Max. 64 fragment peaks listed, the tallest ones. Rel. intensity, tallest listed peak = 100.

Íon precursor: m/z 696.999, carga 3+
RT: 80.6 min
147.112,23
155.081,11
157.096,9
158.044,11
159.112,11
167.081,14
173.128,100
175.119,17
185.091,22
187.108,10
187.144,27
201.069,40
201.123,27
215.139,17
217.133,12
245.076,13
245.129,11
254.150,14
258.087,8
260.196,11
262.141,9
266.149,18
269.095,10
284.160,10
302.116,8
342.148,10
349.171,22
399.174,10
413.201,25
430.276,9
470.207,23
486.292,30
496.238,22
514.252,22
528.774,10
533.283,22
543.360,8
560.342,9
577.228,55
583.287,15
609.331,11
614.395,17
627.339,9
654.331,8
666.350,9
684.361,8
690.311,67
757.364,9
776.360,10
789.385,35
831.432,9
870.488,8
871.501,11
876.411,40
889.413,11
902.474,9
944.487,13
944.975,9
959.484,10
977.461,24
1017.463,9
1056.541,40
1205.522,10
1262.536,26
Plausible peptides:
1) SLPSVETLGC[+125.0477]TSVIC[+125.0477]SDK: 95%
Bonds covered: 11 of 17
Neutral mass: 2087.975 Da
Ion assignments: 147.112 is y1; 262.141 is y2; 349.171 is y3; 577.228 is y4; 690.311 is y5; 789.385 is y6; 876.411 is y7; 977.461 is y8; 1205.522 is y9; 1262.536 is y10; 201.123 is b2; 173.128 is a2; 266.149 is int(PSV-H2O); 284.160 is int(PSV); 413.201 is int(PSVE); 514.252 is int(PSVET)
Apparently also in the isolation window: C[+125.0477]IGAIAM[+15.9949]TEPGAGSDLQGVR (3+), giving 175.119 is y1; 342.148 is b2; 470.207 is b4; 583.287 is b5; 654.331 is b6; 831.432 is y8; 959.484 is y10; 1056.541 is y11

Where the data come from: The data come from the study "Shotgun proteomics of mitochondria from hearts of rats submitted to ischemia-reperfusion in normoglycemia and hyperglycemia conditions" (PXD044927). The biological material was derived from Rattus norvegicus. Experimental condition: material: cardiac mitochondria; treatment: ex vivo ischemia-reperfusion; medium: hyperglycemic Krebs-Henseleit buffer. The proteins had been digested by trypsin. Instrument: Q Exactive HF.